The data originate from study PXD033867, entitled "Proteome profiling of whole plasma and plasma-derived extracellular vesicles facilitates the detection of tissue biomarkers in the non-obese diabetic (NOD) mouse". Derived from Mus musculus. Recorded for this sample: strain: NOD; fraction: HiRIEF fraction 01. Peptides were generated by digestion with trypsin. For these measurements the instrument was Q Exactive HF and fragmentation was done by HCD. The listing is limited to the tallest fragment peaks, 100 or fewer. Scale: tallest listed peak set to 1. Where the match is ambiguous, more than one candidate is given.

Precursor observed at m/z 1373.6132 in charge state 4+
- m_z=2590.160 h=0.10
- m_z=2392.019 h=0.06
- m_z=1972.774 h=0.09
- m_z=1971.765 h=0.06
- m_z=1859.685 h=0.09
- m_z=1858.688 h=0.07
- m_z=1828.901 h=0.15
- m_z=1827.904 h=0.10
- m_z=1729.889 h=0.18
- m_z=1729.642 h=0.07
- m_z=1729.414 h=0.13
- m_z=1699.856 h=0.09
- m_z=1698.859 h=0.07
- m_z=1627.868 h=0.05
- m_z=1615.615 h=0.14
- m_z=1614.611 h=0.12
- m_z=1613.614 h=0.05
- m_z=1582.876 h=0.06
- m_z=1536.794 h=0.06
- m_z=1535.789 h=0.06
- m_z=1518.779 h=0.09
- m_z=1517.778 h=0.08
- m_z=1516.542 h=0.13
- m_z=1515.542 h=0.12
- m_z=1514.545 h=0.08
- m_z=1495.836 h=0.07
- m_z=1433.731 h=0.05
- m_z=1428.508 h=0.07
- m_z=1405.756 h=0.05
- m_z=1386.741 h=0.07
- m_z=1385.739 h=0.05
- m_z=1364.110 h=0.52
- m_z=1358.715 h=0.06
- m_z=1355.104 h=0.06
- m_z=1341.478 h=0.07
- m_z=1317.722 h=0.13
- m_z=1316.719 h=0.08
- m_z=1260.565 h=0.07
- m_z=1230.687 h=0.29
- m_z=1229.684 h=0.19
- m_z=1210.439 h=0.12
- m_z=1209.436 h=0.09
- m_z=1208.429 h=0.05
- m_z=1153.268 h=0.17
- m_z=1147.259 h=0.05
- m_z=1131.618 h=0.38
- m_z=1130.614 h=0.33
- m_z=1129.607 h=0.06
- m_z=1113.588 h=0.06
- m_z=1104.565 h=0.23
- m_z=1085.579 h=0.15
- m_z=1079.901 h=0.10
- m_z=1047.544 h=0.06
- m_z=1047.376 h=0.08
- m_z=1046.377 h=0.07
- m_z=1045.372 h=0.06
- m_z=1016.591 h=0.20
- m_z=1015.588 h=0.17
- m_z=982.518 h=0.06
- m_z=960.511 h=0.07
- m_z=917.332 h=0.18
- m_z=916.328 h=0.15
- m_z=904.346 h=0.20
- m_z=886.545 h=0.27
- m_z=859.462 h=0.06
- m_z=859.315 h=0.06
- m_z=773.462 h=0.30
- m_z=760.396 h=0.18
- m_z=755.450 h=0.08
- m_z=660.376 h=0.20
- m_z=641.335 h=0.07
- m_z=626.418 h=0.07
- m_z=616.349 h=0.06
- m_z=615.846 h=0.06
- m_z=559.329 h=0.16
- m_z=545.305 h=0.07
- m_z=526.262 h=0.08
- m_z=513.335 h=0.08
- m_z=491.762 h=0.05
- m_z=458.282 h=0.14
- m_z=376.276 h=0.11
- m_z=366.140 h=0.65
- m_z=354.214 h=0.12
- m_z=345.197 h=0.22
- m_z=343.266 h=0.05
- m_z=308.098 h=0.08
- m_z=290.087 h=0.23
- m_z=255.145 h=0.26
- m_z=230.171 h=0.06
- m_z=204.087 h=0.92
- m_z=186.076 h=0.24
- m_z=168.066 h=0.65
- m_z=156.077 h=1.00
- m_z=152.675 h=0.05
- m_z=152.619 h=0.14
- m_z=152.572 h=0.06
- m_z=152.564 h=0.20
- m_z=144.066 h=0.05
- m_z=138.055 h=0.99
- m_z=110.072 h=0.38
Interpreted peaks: 110.072 = H immonium; 138.055 = HexNAc fragment; 144.066 = HexNAc fragment; 168.066 = HexNAc-2H2O; 186.076 = HexNAc-H2O; 204.087 = HexNAc; 230.171 = cleaved tag; 290.087 = NeuGc-H2O; 308.098 = NeuGc; 366.140 = HexHexNAc; 376.276 = y1; 491.762 = b7^2; 513.335 = y2; 626.418 = y3; 641.335 = b10^2; 982.518 = b7; 1085.579 = Y0^3; 1129.607 = y8; 1153.268 = Y1^3; 1358.715 = y10; 1627.868 = Y0^2
Leading candidate: [TMT6plex]-GDTHTQILEGLQFN[Glycan:HexNAc4Hex5NeuGc2]LTQTSEADIHK[TMT6plex] (probable, 90%)
Modifications: a TMT 6/10/11-plex tag on the N-terminus, an N-glycan of composition HexNAc4Hex5NeuGc2 on N14 and a TMT 6/10/11-plex tag on K25; Formula: C220[13C]8H366N42[15N]2O110; Error: -6.7 ppm; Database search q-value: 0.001; Measured neutral mass: 5490.424 Da